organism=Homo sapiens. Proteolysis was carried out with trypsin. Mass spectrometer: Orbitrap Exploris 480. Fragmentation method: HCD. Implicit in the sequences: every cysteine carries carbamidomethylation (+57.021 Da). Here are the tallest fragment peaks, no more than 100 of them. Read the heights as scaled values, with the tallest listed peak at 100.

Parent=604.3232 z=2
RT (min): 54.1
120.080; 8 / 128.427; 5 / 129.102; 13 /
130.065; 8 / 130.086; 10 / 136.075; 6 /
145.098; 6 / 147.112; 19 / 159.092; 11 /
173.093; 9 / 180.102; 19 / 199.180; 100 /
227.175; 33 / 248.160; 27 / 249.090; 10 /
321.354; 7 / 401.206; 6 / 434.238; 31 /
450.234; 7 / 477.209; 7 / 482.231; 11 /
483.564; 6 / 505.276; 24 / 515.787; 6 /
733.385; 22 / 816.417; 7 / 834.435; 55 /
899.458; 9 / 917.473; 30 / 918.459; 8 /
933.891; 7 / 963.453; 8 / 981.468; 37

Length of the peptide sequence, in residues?
Peptide length = 10 residues.

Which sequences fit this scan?
LLM(ox)TEVAWTK (0.99)

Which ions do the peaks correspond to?
129.102 is y1-H2O, 130.086 is y1-NH3, 147.112 is y1, 159.092 is imm W, 199.180 is a2, 227.175 is b2, 248.160 is y2, 249.090 is int. M(ox)T, 434.238 is y3, 482.231 is y8-H2O++, 505.276 is y4, 733.385 is y6, 816.417 is y7-H2O, 834.435 is y7, 917.473 is y8-CH4SO, 963.453 is y8-H2O, 981.468 is y8

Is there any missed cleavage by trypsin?
There are none.